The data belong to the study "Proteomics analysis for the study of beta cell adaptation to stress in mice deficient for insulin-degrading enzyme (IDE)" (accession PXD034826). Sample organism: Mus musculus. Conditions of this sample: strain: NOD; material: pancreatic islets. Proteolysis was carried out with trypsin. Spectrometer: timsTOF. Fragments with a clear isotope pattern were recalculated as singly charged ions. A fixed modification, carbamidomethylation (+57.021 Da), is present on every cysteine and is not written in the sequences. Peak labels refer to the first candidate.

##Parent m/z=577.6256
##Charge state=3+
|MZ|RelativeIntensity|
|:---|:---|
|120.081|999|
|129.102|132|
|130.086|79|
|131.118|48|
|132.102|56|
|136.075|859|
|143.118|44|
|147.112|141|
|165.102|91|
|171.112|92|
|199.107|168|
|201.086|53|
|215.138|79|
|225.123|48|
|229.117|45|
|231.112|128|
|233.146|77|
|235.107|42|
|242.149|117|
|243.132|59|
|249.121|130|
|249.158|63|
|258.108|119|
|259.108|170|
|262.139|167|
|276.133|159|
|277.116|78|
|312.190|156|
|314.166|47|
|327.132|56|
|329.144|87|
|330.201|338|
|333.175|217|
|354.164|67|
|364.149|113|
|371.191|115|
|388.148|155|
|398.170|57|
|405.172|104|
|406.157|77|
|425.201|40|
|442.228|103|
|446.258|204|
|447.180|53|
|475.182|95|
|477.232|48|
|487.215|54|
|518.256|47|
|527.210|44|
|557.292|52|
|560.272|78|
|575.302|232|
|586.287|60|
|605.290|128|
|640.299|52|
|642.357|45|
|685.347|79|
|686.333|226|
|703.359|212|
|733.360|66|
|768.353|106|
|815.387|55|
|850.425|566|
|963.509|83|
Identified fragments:
  120.081 imm F
  129.102 y1-H2O+
  130.086 y1-NH3+
  136.075 imm Y
  147.112 y1+
  201.086 EA internal
  215.138 EL-CO internal
  225.123 b2-NH3+
  235.107 AY internal
  242.149 b2+
  243.132 EL internal
  258.108 QE internal
  262.139 y2+
  276.133 FQ internal
  327.132 YY internal
  329.144 QEA internal
  333.175 y3+
  354.164 b3-NH3+
  364.149 EAY internal
  371.191 b3+
  398.170 AYY internal
  405.172 FQE internal
  425.201 b4-NH3+
  442.228 b4+
  446.258 y4+
  518.256 IFQE internal
  527.210 EAYY internal
  557.292 y5-H2O+
  575.302 y5+
  605.290 b5+
  685.347 y6-H2O+
  686.333 y6-NH3+
  703.359 y6+
  768.353 b6+
  850.425 y7+
  963.509 y8+
Match: LQEAYYIFQELADK (confidence 0.99)
Elemental formula: C81H119N17O25
Monoisotopic mass: 1729.8563 Da
Bond coverage: 12 of 13
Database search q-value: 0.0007
Species: Mus musculus
Observed mass: 1729.855 Da
Stretches of unproven order: L1-Q2